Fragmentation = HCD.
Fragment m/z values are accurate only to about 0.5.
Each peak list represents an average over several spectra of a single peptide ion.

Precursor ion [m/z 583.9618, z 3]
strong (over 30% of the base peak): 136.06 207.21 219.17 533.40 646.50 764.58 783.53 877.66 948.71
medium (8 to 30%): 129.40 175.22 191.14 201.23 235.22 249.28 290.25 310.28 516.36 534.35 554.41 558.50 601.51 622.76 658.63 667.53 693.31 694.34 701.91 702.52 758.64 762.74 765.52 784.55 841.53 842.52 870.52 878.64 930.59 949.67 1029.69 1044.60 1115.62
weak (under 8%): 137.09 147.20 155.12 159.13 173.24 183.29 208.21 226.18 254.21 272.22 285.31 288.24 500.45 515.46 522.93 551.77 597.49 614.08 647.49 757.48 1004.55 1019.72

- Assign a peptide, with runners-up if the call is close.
  AYLSAEANFHLPFNR
P(correct): 99%

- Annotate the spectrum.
  136.06 -> immonium Y, 533.40 -> y4, 207.21 -> a2, 783.53 -> y6, 646.50 -> y5, 235.22 -> b2, 701.91 -> y12^2, 534.35 -> y4+i, 658.63 -> y11^2, 930.59 -> y7, 758.64 -> y13^2, 1044.60 -> y8, 175.22 -> y1, 558.50 -> y9^2, 784.55 -> y6+i, 1115.62 -> y9, 516.36 -> y4-17, 622.76 -> y10^2, 647.49 -> y5+i, 515.46 -> y4-18, 522.93 -> y8^2, 614.08 -> y10-18^2, 272.22 -> y2-17